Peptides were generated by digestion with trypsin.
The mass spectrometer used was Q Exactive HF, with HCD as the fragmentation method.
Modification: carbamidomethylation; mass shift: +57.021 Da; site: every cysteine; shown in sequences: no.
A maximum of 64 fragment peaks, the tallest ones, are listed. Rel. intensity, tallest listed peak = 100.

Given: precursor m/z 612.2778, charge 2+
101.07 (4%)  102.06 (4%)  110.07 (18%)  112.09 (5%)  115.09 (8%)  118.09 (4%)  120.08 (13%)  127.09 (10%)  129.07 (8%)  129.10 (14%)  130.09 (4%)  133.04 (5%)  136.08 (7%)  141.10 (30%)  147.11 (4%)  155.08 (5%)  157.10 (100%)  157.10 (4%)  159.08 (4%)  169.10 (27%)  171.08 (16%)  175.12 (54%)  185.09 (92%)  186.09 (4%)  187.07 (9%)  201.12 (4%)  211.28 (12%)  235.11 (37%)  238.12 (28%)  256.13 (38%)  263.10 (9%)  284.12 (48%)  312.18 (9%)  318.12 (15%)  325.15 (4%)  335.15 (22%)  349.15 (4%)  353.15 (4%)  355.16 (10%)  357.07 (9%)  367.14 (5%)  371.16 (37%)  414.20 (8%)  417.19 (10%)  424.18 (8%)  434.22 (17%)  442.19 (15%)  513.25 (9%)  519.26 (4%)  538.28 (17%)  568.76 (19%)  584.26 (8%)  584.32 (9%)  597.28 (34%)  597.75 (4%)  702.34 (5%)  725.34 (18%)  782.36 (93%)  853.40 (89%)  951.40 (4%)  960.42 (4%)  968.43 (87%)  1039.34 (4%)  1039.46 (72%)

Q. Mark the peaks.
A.
* 175.12 = y1
* 335.15 = y2
* 434.22 = y3
* 597.28 = y4
* 725.34 = y5
* 782.36 = y6
* 853.40 = y7
* 968.43 = y8
* 1039.46 = y9
* 568.76 = y10²⁺
* 185.09 = b2
* 256.13 = b3
* 371.16 = b4
* 442.19 = b5
* 318.12 = y2-NH3
* 417.19 = y3-NH3
* 951.40 = y8-NH3
* 238.12 = b3-H2O
* 353.15 = b4-H2O
* 424.18 = b5-H2O
* 157.10 = a2
* 414.20 = a5
* 129.07 = internal AG
* 141.10 = internal PA-CO
* 159.08 = internal AD-CO
* 169.10 = internal PA
* 186.09 = internal GQ
* 187.07 = internal AD
* 284.12 = internal PAD
* 349.15 = internal GQY
* 355.16 = internal PADA
* 101.07 = imm. Q
* 112.09 = imm. R-NH3
* 133.04 = imm. C(cam)
* 136.08 = imm. Y

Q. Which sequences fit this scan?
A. SPADAGQYVCR
Certainty: very high

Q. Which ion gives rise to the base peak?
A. m/z 157.10, ion a2, the first 2 residues (SP), charge 1+, minus CO.

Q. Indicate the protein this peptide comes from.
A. Basement membrane-specific heparan sulfate proteoglycan core protein (HSPG2, P98160), residues 2302 to 2312.

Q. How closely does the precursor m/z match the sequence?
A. Calculation gives m/z 612.2773, hence an error of +0.8 ppm.

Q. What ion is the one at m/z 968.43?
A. m/z 968.43 is labelled y8, which refers to the last 8 residues (DAGQYVCR), charge 1+.